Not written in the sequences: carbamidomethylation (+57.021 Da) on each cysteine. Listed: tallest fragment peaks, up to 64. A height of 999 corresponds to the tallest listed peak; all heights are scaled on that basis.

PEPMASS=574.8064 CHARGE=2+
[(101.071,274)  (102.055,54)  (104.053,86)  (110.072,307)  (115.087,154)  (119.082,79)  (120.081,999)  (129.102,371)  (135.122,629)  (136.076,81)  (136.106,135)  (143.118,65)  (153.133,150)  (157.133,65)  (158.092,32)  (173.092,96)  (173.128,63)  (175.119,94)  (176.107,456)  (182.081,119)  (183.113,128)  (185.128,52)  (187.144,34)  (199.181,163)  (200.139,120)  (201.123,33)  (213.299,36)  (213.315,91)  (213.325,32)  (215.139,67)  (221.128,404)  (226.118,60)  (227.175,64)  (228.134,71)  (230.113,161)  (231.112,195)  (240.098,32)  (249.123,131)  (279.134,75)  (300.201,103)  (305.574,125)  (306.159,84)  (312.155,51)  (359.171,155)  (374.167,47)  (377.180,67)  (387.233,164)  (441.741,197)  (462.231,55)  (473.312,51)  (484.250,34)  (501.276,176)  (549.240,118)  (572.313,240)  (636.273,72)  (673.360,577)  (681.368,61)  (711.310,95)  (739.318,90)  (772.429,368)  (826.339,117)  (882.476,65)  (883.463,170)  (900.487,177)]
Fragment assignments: 153.13: y1, 300.20: y2, 387.23: y3, 501.28: y4, 572.31: y5, 673.36: y6, 772.43: y7, 900.49: y8, 249.12: b2, 377.18: b3, 135.12: y1-H2O, 136.11: y1-NH3, 484.25: y4-NH3, 882.48: y8-H2O, 883.46: y8-NH3, 441.74: y8-H2O^2+, 231.11: b2-H2O, 359.17: b3-H2O, 221.13: a2, 173.09: int. TA, 173.13: int. VT-CO, 183.11: int. VT-H2O, 200.14: int. QV-CO, 201.12: int. VT, 228.13: int. QV, 230.11: int. TQ, 374.17: int. TANS, 101.07: Imm-Q, 120.08: Imm-F
Matches: {"FTQVTANSFK[Label:13C(6)]": 0.99}
PTMs: a heavy SILAC label on K10; Error: +1.2 ppm; Neutral mass: 1147.598 Da; Stretches of unproven order: F1-T2

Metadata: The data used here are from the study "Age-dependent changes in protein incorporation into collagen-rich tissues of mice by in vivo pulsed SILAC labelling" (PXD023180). Origin (species): Mus musculus. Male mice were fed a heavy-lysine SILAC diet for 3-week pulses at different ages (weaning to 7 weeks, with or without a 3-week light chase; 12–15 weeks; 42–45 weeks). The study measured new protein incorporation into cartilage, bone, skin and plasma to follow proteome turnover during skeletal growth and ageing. Digestion enzyme: trypsin. For these spectra the fragmentation method was HCD.